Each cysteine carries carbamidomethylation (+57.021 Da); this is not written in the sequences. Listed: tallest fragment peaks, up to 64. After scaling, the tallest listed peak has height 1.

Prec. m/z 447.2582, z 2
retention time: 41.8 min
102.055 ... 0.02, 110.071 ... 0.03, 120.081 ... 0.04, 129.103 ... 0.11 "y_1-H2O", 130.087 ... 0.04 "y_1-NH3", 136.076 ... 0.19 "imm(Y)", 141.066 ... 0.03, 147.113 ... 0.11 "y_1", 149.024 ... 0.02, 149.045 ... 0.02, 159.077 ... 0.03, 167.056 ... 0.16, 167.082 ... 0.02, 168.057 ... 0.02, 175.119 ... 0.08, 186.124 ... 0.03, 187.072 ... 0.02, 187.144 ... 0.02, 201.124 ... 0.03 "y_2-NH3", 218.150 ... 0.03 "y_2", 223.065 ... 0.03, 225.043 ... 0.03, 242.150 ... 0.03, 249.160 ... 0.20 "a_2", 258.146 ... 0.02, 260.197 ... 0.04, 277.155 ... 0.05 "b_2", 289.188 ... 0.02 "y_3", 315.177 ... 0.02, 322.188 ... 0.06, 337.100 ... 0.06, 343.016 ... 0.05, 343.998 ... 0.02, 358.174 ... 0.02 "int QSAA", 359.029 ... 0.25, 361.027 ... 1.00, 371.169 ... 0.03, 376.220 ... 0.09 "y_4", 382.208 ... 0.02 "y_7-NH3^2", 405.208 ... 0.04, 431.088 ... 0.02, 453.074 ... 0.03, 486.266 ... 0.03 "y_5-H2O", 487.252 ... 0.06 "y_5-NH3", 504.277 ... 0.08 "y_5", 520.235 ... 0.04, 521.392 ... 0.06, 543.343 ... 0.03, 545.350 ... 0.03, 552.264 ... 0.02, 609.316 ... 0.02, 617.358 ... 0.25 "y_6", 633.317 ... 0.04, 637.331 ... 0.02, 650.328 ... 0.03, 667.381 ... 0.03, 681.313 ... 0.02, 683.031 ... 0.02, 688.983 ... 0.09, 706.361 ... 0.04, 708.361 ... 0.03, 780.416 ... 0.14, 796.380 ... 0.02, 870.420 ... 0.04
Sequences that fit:
1) LYIQSAAK (99%)
Modified residues: none; Formula: C41H68N10O12; Share of listed intensity explained: 30%; Bond coverage: 6 of 7; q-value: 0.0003; Precursor neutral mass: 892.502 Da; Stretches of unproven order: L1-Y2

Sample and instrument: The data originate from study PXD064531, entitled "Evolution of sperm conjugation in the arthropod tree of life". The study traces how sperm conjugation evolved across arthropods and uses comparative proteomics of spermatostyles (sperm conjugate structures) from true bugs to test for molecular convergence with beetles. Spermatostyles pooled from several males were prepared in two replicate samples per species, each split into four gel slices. Digest: trypsin. Tandem mass spectra were obtained on Orbitrap Fusion Lumos.